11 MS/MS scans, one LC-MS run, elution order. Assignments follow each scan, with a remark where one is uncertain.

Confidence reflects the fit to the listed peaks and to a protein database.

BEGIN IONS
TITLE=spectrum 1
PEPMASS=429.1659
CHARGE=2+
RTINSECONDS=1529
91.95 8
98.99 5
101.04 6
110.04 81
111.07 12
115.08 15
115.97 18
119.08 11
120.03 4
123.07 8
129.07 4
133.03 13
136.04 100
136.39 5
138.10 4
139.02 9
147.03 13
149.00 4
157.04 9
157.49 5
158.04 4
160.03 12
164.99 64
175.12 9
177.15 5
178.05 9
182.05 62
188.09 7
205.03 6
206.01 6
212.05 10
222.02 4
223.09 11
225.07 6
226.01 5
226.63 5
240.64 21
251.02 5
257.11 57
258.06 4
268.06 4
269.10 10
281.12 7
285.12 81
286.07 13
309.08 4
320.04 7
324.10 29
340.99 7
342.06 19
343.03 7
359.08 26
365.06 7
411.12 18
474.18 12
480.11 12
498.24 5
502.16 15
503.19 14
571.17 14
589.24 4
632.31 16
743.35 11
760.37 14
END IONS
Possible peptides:
1. HFGC(cam)SSY [almost certain, 98%]
Modifications: carbamidomethylation on C4; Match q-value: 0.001
Interpreted peaks: Y immonium 136.04, b2 285.12, y1 182.05, a2 257.11, b3-H2O 324.10, b3 342.06, b4 502.16, b5-H2O 571.17, y2 269.10, y4-H2O 498.24, y2-H2O 251.02, b5 589.24

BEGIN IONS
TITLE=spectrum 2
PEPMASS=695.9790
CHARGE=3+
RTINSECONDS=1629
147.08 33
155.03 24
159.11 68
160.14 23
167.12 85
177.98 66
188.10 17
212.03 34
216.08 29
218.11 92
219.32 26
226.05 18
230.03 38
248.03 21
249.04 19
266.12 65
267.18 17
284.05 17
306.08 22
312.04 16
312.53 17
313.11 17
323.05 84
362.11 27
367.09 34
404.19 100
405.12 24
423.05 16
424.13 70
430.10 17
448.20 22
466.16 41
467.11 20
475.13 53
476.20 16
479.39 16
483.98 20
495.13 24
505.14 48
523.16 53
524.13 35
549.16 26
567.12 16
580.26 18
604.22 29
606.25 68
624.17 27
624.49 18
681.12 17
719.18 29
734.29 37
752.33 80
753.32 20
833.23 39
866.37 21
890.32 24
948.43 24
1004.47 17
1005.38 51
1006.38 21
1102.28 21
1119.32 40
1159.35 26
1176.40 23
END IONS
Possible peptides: unknown

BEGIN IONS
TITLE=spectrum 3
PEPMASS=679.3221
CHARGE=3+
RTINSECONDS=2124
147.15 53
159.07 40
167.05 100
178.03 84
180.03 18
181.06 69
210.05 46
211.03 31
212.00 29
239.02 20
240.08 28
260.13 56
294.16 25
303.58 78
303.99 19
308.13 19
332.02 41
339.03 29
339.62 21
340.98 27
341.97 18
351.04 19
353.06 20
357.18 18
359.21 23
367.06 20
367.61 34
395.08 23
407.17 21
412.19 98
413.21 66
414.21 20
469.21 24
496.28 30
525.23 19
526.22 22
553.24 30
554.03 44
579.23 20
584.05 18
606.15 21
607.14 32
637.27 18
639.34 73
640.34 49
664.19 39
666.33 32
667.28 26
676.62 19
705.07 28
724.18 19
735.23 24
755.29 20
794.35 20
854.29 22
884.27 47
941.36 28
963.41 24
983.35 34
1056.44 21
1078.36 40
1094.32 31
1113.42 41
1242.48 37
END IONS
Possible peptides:
1. QQTEHAVEGDC(cam)DIH(cam)VLK [about even, 55%]
2. QQTEHAVEGD(cam)C(cam)DIHVLK [less likely, 15%]
These differ only in where the modification sits.
Interpreted peaks under the best match: y2 260.13, y1 147.15, y9 1113.42, y10 1242.48, b5-NH3 607.14, y5 666.33, y4 553.24, b2-NH3 240.08, y7 941.36, b4-H2O 469.21, y3 359.21, b5-H2O 606.15, y8 1056.44, b2-H2O 239.02, y8+++ 353.06, b7 794.35, y3++ or b3++ 180.03

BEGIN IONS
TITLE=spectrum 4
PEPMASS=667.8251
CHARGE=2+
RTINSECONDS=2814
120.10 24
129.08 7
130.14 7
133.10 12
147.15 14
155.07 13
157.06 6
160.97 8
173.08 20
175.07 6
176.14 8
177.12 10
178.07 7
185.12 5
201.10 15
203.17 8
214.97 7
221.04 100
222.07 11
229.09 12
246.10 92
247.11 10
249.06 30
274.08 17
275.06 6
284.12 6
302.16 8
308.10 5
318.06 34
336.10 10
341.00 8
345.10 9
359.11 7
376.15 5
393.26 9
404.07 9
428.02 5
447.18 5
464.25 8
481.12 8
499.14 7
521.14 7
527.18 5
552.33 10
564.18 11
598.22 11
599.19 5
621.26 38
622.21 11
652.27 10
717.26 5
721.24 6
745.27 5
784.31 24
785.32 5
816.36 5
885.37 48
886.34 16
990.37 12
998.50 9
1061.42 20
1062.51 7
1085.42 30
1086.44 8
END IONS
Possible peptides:
1. TFSITYGC(cam)GTVK with an M+1 precursor [almost certain, 99%]
Modifications: carbamidomethylation on C8; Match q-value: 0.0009
Interpreted peaks: a2 221.04, y2 246.10, y8 885.37, y6 621.26, b3-H2O 318.06, b2 249.06, y10 1085.42, F immonium 120.10, y7 784.31, y8 M+1 886.34, y1 147.15, y2-NH3 229.09, y6 M+1 622.21, y5 564.18, b3 336.10, y4 404.07, y9 998.50, y10 M+1 1086.44, y1-H2O 129.08, a3 308.10, y7 M+1 785.32

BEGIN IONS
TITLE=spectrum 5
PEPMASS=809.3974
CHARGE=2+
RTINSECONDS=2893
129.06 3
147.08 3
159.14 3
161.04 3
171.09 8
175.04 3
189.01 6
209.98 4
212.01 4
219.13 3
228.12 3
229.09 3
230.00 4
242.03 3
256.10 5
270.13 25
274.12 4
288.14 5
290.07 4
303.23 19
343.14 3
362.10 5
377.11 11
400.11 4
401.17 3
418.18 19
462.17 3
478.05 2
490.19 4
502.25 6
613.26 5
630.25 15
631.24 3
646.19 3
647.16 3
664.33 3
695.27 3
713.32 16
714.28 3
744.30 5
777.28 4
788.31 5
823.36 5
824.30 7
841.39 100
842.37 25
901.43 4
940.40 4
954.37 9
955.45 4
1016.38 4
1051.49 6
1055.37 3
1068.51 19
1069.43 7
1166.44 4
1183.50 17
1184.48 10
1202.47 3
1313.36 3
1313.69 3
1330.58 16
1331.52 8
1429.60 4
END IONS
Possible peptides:
1. STVFDNLPNPDDRK [almost certain, 99%]
Modifications: none; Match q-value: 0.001
Interpreted peaks: y7 841.39, y7 M+1 842.37, b3-H2O 270.13, y9 1068.51, y3 418.18, y2 303.23, y10 1183.50, y11 1330.58, y5 630.25, y10 M+1 1184.48, y8 954.37, y11 M+1 1331.52, b2-H2O 171.09, y7-NH3 824.30, y9 M+1 1069.43, b2 189.01, y9-NH3 1051.49, y6 744.30, y5-NH3 613.26, y7-H2O 823.36, b3 288.14, b7 777.28, y8 M+1 955.45, y10-NH3 1166.44, y3-H2O 400.11, y12 1429.60, a2 161.04, b6-H2O 646.19, y1-H2O 129.06, b6 664.33, y1 147.08, y5 M+1 631.24

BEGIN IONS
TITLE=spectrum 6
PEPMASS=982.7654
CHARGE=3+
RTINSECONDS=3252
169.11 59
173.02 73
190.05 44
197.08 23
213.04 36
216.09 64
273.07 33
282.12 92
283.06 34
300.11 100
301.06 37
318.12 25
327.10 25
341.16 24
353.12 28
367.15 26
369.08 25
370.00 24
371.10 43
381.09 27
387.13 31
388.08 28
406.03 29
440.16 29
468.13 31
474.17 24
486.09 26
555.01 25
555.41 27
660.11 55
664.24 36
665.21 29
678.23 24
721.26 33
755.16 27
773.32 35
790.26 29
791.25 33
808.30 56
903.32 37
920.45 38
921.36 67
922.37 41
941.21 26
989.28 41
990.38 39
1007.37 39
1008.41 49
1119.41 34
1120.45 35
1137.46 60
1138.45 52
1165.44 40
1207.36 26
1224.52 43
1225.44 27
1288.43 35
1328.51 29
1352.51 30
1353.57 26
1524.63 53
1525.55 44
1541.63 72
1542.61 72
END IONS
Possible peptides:
1. SQGSSC(cam)ALESPDSVPVGIC(cam)HGSLSESQGN [highly likely, 90%]
Modifications: carbamidomethylation on C6 and carbamidomethylation on C19; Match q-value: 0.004
Interpreted peaks: y3-H2O 300.11, y15 1541.63, y15 M+1 1542.61, b2 216.09, y2 190.05, b10 1007.37, b9 920.45, b9-NH3 903.32, y12 1288.43, b8-H2O 773.32, b3 273.07, b8 791.25, y13-NH3 or y26-H2O++ 1328.51, b24++ 1207.36, y3 318.12, b7 678.23

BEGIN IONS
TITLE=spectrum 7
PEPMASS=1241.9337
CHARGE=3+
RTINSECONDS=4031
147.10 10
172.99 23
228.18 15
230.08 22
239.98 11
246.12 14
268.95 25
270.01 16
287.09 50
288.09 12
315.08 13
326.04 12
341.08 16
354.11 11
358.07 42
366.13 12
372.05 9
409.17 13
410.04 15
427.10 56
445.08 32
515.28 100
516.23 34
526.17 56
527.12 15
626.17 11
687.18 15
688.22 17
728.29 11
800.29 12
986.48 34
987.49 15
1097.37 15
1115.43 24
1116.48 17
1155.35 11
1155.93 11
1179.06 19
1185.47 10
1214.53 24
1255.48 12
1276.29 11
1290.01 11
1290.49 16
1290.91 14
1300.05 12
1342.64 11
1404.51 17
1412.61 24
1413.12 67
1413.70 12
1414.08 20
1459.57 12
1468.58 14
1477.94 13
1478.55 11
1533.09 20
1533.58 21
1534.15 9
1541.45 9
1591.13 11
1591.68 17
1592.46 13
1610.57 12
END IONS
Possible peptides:
1. (carb)-EGGASVVQEPELEGSRQELDVEKVEGELGDGPDVK [highly likely, 90%]
Modifications: carbamylation on the N-terminus; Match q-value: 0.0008
Interpreted peaks: y5 515.28, y26++ 1413.12, b6-H2O 526.17, b5-H2O 427.10, b3 287.09, b4 358.07, y10 986.48, y5 M+1 516.23, b5 445.08, b3-H2O 268.95, y11 1115.43, y12 1214.53, b1 172.99, b2 230.08, y11 M+1 1116.48, b6-H2O M+1 527.12, y10 M+1 987.49, y7 687.18, y2-H2O 228.18, y2 246.12, y24++ 1300.05, b23++ 1255.48, y8 800.29, y13 1342.64, y29++ 1591.13, y1 147.10, y28++ 1541.45

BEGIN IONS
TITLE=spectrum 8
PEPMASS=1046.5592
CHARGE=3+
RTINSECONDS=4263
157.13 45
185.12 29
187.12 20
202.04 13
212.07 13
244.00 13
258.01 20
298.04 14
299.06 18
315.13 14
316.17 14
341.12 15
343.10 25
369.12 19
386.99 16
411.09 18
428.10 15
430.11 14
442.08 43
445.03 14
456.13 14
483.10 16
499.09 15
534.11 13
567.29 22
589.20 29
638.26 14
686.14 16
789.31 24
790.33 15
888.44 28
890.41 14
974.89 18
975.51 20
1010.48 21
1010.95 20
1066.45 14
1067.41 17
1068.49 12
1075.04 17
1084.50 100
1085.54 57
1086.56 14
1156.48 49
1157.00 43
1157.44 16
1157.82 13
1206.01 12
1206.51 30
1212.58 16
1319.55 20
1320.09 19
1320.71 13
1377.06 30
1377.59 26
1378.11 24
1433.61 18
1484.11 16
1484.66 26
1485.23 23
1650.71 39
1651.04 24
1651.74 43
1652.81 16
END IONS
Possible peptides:
1. AVTLDGGLVYEAGLKPNNLKPVVAEFHGTK [highly likely, 90%]
Modifications: none; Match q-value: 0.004
Interpreted peaks: y10 1084.50, y10 M+1 1085.54, y21++ 1156.48, y4 442.08, y15 1650.71, y22++ 1206.51, y26++ 1377.06, y5 589.20, y8 888.44, y28++ 1484.66, y7 789.31, y19++ 1010.48, y25++ 1319.55, y18++ 975.51, y27++ 1433.61, y20++ 1075.04, y11 1212.58, y7 M+1 790.33, y16++ 890.41, a3 244.00

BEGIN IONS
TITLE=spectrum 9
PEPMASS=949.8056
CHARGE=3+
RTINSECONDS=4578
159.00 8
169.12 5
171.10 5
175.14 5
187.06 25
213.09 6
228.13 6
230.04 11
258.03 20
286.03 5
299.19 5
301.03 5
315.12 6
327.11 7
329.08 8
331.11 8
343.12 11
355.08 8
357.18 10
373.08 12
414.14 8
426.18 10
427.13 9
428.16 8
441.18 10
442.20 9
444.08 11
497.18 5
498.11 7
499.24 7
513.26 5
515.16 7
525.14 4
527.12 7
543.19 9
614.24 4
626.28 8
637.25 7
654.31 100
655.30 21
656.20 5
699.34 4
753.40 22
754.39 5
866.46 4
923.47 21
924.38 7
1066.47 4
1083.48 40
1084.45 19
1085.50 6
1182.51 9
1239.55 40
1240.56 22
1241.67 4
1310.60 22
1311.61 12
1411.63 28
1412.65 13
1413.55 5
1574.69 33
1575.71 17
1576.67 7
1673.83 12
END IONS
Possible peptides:
1. GEADAVALDGGLVYTAGVC(cam)GLVPVM(cam)AER [less likely, 25%]
Interpreted peaks: b2 187.06, b3 258.03, b4 373.08, b5 444.08, a3 230.04, y3-H2O 357.18, b5-H2O 426.18, b6 543.19, a2 159.00, b4-H2O 355.08, y1 175.14, b2-H2O 169.12, y2-H2O 286.03, b7 614.24, b6-H2O 525.14

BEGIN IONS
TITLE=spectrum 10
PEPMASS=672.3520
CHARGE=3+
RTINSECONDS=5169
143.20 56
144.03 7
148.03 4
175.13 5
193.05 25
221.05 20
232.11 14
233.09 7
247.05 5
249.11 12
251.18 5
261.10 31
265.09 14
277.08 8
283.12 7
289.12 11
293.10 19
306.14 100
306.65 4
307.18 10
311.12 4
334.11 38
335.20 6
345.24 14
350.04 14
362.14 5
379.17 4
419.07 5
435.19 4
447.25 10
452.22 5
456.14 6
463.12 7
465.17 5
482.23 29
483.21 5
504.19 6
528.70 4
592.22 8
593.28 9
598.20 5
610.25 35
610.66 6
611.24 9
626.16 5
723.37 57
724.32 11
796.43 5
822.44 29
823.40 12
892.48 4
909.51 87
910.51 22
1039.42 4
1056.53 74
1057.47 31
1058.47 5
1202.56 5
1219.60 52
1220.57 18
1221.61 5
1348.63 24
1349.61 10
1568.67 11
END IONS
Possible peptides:
1. (cam)-LYLGYEYFSVIQHLGR [more likely than not, 70%]
Interpreted peaks: a2 306.14, y8 909.51, y9 1056.53, y6 723.37, a1 143.20, y10 1219.60, b2 334.11, y5 610.25, y9 M+1 1057.47, y4 482.23, y7 822.44, y11 1348.63, y8 M+1 910.51, y10 M+1 1220.57, y2 232.11, y3 345.24, y7 M+1 823.40, y13 1568.67, y6 M+1 724.32, b3 447.25, y11 M+1 1349.61, y5-NH3 593.28, y5-H2O 592.22, b4 504.19, y4-NH3 465.17, y4 M+1 483.21, y1 175.13, b6 796.43, y6++ 362.14, y10-NH3 1202.56, y9++ 528.70, y9-NH3 1039.42

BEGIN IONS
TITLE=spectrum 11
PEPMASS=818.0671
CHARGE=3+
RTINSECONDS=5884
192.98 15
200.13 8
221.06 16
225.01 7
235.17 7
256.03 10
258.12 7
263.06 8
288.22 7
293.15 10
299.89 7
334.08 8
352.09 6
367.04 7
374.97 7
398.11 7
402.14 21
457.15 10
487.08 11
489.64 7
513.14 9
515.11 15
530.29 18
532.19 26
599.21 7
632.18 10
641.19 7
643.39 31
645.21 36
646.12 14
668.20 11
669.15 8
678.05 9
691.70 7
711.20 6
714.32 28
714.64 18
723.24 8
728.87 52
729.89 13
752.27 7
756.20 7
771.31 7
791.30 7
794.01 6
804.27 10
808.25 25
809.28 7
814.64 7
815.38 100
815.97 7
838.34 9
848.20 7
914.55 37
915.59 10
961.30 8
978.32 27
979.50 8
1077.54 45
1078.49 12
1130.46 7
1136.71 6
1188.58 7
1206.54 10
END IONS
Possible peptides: not identified

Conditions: Cleaved with trypsin. Precursor fragmentation: HCD. Fragments were measured at unit resolution, so match them within 0.5 m/z.